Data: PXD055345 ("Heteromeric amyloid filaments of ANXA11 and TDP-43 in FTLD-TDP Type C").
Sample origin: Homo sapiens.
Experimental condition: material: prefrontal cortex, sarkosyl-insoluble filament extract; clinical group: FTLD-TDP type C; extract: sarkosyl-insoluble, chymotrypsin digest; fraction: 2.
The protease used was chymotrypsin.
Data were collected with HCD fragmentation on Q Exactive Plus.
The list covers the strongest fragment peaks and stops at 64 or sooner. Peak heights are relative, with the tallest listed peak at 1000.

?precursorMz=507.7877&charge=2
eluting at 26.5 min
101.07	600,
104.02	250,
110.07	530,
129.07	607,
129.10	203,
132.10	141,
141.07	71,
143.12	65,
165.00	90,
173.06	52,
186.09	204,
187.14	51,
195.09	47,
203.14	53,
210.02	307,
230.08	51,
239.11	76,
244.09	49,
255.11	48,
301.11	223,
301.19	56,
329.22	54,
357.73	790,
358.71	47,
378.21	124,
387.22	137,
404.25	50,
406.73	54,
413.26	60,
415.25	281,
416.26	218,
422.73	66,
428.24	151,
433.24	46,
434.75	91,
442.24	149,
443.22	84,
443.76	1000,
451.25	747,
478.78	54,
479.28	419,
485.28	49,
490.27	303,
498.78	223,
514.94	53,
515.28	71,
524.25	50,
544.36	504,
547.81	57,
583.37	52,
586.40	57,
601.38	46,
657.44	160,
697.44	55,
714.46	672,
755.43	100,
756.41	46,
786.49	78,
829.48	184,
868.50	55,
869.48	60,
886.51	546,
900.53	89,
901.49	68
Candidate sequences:
  GAGDGLKRGAL (prob. 0.99)
Mods: none; Share of listed intensity explained: 65%; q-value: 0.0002; Protein's organism: Homo sapiens; Precursor neutral mass: 1013.561 Da
Peak identities: y1 132.10, y2 203.14, y4 416.26, y5 544.36, y6 657.44, y6++ 329.22, y7 714.46, y7++ 357.73, y8 829.48, y8++ 415.25, y9 886.51, y9++ 443.76, y10++ 479.28, b2 129.07, b3 186.09, b4 301.11, b8++ 378.21, b9++ 406.73, b10++ 442.24, y7-NH3 697.44, y9-H2O 868.50, y9-NH3 869.48, y9-H2O++ 434.75, b10-H2O++ 433.24, a2 101.07, precursor-H2O++ 498.78, internal GD 173.06, internal GDG 230.08, internal AGD 244.09, internal KRGA 413.26